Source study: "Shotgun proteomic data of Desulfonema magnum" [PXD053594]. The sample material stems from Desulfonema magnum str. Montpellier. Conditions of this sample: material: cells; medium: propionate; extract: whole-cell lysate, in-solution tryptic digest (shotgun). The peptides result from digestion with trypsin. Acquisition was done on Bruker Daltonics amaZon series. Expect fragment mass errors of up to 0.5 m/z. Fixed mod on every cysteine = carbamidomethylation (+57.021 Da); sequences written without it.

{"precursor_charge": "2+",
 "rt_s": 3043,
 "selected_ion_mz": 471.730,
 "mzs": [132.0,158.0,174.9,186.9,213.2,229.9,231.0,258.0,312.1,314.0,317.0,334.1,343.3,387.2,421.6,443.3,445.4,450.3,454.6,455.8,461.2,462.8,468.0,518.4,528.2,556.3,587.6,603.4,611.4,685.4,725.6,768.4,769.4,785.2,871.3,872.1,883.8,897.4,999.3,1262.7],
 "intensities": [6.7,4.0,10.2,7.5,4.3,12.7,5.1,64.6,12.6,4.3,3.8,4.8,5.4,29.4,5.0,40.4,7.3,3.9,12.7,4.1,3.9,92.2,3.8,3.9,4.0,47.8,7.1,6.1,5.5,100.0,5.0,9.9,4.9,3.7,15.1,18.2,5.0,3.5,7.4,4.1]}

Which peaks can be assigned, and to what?
158.0  y1-NH3
174.9  y1
229.9  a2
258.0  b2
312.1  y2
334.1  y5-H2O++
343.3  y5++
387.2  b3
443.3  y3
462.8  precursor-H2O++
556.3  y4
603.4  a5
685.4  y5
768.4  b6
769.4  b6 isotope
871.3  y6

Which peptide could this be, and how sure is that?
- AWEIMHR | 99%

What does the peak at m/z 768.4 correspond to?
m/z 768.4: b6, the first 6 residues (AWEIMH), charge 1+.

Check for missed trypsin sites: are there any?
It has none.

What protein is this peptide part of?
AprA (aprA, A6YCU3), residues 589 to 595.

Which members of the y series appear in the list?
y1, y2, y3, y4, y5 and y6.